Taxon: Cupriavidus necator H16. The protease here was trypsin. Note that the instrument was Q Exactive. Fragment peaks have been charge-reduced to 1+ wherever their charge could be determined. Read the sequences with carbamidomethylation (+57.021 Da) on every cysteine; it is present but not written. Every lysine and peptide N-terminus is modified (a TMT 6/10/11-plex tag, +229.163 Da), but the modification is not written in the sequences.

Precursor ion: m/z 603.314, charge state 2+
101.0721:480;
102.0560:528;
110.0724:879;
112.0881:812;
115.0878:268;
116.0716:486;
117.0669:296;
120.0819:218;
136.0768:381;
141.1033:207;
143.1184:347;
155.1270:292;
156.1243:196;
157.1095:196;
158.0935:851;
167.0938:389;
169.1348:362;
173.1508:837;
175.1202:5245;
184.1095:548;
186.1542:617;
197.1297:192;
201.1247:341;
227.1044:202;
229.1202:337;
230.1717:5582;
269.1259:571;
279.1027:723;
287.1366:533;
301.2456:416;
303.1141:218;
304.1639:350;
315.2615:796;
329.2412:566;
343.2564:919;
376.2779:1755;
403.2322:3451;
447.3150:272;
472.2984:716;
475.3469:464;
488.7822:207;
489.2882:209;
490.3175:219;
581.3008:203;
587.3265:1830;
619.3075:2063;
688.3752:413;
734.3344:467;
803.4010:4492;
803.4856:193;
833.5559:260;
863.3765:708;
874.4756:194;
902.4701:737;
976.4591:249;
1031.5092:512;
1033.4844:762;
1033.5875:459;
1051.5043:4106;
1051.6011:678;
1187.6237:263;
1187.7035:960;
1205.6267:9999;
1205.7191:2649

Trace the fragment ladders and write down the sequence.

The 2+ precursor at m/z 603.314 corresponds to a neutral mass of 1204.613 Da.

y ladder from the C-terminus, baseline water + proton = 19.018:
y1 175.1202: +156.1024 = R
y2 304.1639: +129.0437 = E
y3 403.2322: +99.0683 = V
y5 619.3075: +216.0753 = a gap (could be D + T, or E + S, in either order)
y6 734.3344: +115.0269 = D
y7 863.3765: +129.0421 = E
MH+ - last y ion: 342.24 = L/I with the terminal +229.16

b ions: N-terminus first, starting mass one proton (1.007):
b1 343.2564: +342.2491 = L/I with the terminal +229.16
b2 472.2984: +129.0420 = E
b3 587.3265: +115.0281 = D
b4 688.3752: +101.0487 = T
b5 803.4010: +115.0258 = D
b6 902.4701: +99.0691 = V
b7 1031.5092: +129.0391 = E
Remainder from the last b ion to MH+ minus water: 156.10 = R

Peptide matched to the spectrum: IEDTDVER, computed mass 1204.614 Da. The steps do not tell L from I, so the letters chosen there are not shown by the ladders.

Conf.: 99%
Fragment assignments: prec at 1205.63, intact tag at 230.17, y1 at 175.12, b5 at 803.40, y3 at 403.23, y5 at 619.31, b3 at 587.33, b1 at 343.26, y1-NH3 at 158.09, immonium R-NH3 at 112.09, a1 at 315.26, b6 at 902.47, b2 at 472.30, y7 at 863.38, y2-NH3 at 287.14, immonium E at 102.06, b7 at 1031.51, y6 at 734.33, b4 at 688.38, y2 at 304.16, y1-H2O at 157.11, a6 at 874.48